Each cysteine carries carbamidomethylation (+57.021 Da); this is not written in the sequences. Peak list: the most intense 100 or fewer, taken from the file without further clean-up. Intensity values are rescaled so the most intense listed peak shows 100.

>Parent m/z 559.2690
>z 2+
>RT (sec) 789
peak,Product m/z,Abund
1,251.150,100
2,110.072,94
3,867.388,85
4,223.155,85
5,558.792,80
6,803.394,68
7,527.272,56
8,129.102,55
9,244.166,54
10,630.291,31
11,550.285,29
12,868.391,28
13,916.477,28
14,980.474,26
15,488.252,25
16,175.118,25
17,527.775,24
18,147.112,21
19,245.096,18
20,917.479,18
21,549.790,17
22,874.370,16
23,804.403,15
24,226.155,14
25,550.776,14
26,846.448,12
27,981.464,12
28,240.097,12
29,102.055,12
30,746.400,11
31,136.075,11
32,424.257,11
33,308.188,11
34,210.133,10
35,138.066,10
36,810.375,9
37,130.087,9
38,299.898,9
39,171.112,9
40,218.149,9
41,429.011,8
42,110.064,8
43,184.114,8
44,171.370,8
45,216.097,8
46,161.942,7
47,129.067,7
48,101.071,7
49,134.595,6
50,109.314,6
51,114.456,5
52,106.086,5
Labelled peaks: b2 (251.15); imm. H (110.07); y7 (867.39); a2 (223.16); y7-CH4SO (803.39); precursor-CH4SO++ (527.27); y1-H2O (129.10); y2 (244.17); b5 (630.29); y7 13C (868.39); y8-CH4SO (916.48); y8 (980.47); y4 (488.25); precursor-CH4SO++ 13C (527.78); y1 (147.11); internal PM[+15.9949] (245.10); y8-CH4SO 13C (917.48); b7 (874.37); y7-CH4SO 13C (804.40); y2-H2O (226.16); imm. E (102.06); imm. Y (136.08); y4-CH4SO (424.26); b7-CH4SO (810.38); y1-NH3 (130.09)
Best candidate: HLSEYPM[+15.9949]PK (very strong, 99%)
Molecular formula: C50H76N12O15S
Precursor mass error: -3.5 ppm
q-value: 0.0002
Protein: Cytochrome b (VC_0574, Q9KUE7)
Residues: 21-29
Taxon: Vibrio cholerae
Observed mass: 1116.523 Da

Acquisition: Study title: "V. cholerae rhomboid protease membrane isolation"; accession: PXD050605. The sample was sourced from Vibrio cholerae O1 biovar El Tor str. N16961. Recorded for this sample: strain: N16961; material: membrane fraction; fraction: gel band 10. For digestion, trypsin was used. Instrument | Orbitrap Fusion Lumos.